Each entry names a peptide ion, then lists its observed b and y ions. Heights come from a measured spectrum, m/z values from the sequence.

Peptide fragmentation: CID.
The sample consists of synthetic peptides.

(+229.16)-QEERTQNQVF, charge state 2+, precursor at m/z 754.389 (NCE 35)
358.23 : 6 <b1>,
437.24 : 1 <b5(2+)>,
487.27 : 17 <b2>,
501.26 : 3 <b6(2+)>,
558.29 : 13 <b7(2+)>,
575.78 : 2 <y9(2+)>,
616.31 : 10 <b3>,
622.32 : 100 <b8(2+)>,
635.31 : 3 <y5>,
671.85 : 71 <b9(2+)>,
736.36 : 37 <y6>,
772.42 : 4 <b4>,
873.46 : 2 <b5>,
892.46 : 10 <y7>,
1001.52 : 3 <b6>,
1021.51 : 16 <y8>,
1115.56 : 4 <b7>,
1150.55 : 9 <y9>,
1243.62 : 4 <b8>

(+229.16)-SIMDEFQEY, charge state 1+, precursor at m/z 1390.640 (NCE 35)
430.29 : 6 <b2>,
561.33 : 10 <b3>,
676.35 : 74 <b4>,
805.40 : 48 <b5>,
952.46 : 40 <b6>,
1080.52 : 65 <b7>,
1209.57 : 100 <b8>

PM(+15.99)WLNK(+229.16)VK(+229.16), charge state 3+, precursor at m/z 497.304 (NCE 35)
245.10 : 10 <b2>,
376.28 : 10 <y1>,
416.80 : 6 <y3(2+)>,
431.17 : 4 <b3>,
473.83 : 34 <y4(2+)>,
475.34 : 15 <y2>,
508.28 : 5 <b6(2+)>,
530.37 : 28 <y5(2+)>,
544.26 : 5 <b4>,
557.82 : 5 <b7(2+)>,
623.41 : 100 <y6(2+)>,
658.30 : 2 <b5>,
696.93 : 9 <y7(2+)>

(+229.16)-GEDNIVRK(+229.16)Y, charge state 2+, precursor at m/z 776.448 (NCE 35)
287.19 : 2 <b1>,
416.23 : 14 <b2>,
454.30 : 1 <y5(2+)>,
507.28 : 5 <b7(2+)>,
511.32 : 97 <y6(2+)>,
531.26 : 100 <b3>,
539.34 : 21 <y2>,
568.83 : 39 <y7(2+)>,
633.36 : 2 <y8(2+)>,
645.30 : 11 <b4>,
685.91 : 57 <b8(2+)>,
695.44 : 97 <y3>,
758.39 : 32 <b5>,
794.51 : 6 <y4>,
857.46 : 13 <b6>,
907.59 : 6 <y5>,
1013.56 : 10 <b7>,
1021.64 : 92 <y6>,
1136.66 : 13 <y7>,
1265.71 : 3 <y8>

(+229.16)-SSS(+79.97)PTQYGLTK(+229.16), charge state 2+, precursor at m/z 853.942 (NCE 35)
317.20 : 4 <b1>,
376.28 : 11 <y1>,
404.23 : 2 <b2>,
477.32 : 8 <y2>,
571.23 : 3 <b3>,
590.41 : 2 <y3>,
647.43 : 14 <y4>,
769.33 : 2 <b5>,
810.49 : 25 <y5>,
897.39 : 6 <b6>,
938.55 : 7 <y6>,
1039.60 : 2 <y7>,
1060.45 : 6 <b7>,
1117.48 : 2 <b8>,
1136.65 : 100 <y8>,
1230.56 : 4 <b9>,
1331.61 : 2 <b10>,
1390.68 : 2 <y10>

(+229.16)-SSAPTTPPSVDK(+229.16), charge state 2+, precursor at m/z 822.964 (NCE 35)
317.20 : 2 <b1>,
376.28 : 51 <y1>,
404.23 : 25 <b2>,
475.27 : 50 <b3>,
491.30 : 11 <y2>,
537.31 : 2 <y8(2+)>,
572.32 : 3 <b4>,
590.37 : 7 <y3>,
621.35 : 1 <y10(2+)>,
664.87 : 4 <y11(2+)>,
673.37 : 16 <b5>,
677.40 : 6 <y4>,
774.46 : 84 <y5>,
871.51 : 100 <y6>,
968.53 : 3 <b8>,
972.56 : 13 <y7>,
1055.56 : 4 <b9>,
1073.60 : 4 <y8>,
1154.63 : 6 <b10>,
1170.66 : 90 <y9>,
1241.69 : 10 <y10>,
1269.65 : 38 <b11>,
1328.73 : 7 <y11>

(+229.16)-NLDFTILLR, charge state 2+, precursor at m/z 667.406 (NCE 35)
288.20 : 4 <y2>,
344.21 : 23 <b1>,
401.29 : 11 <y3>,
439.26 : 1 <y7(2+)>,
457.30 : 14 <b2>,
495.80 : 3 <y8(2+)>,
514.37 : 5 <y4>,
572.32 : 97 <b3>,
615.42 : 15 <y5>,
719.39 : 8 <b4>,
762.49 : 100 <y6>,
820.44 : 23 <b5>,
877.51 : 24 <y7>,
933.52 : 28 <b6>,
990.60 : 15 <y8>,
1046.61 : 31 <b7>,
1159.69 : 26 <b8>

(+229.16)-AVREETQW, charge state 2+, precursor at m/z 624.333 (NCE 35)
205.10 : 4 <y1>,
301.21 : 6 <b1>,
343.21 : 8 <b4(2+)>,
400.28 : 10 <b2>,
407.73 : 37 <b5(2+)>,
458.26 : 16 <b6(2+)>,
522.29 : 100 <b7(2+)>,
556.38 : 20 <b3>,
685.42 : 6 <b4>,
814.46 : 10 <b5>,
848.39 : 10 <y6>,
915.51 : 6 <b6>,
947.46 : 8 <y7>,
1043.57 : 14 <b7>

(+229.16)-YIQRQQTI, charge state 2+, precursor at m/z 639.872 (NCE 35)
233.15 : 4 <y2>,
387.22 : 7 <y6(2+)>,
393.23 : 41 <b1>,
395.74 : 19 <b4(2+)>,
459.77 : 19 <b5(2+)>,
489.27 : 4 <y4>,
506.32 : 44 <b2>,
523.80 : 48 <b6(2+)>,
574.32 : 100 <b7(2+)>,
634.38 : 19 <b3>,
773.43 : 33 <y6>,
790.48 : 15 <b4>,
886.51 : 41 <y7>,
918.54 : 4 <b5>,
1046.59 : 4 <b6>

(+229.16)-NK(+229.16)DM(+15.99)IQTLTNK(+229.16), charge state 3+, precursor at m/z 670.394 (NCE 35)
376.28 : 9 <y1>,
408.75 : 100 <b3(2+)>,
482.27 : 9 <b4(2+)>,
490.32 : 27 <y2>,
538.81 : 18 <b5(2+)>,
591.37 : 55 <y3>,
602.84 : 45 <b6(2+)>,
653.37 : 27 <b7(2+)>,
704.45 : 18 <y4>,
709.91 : 27 <b8(2+)>,
760.43 : 18 <b9(2+)>,
805.50 : 27 <y5>,
817.45 : 9 <b10(2+)>,
933.56 : 9 <y6>,
1193.68 : 9 <y8>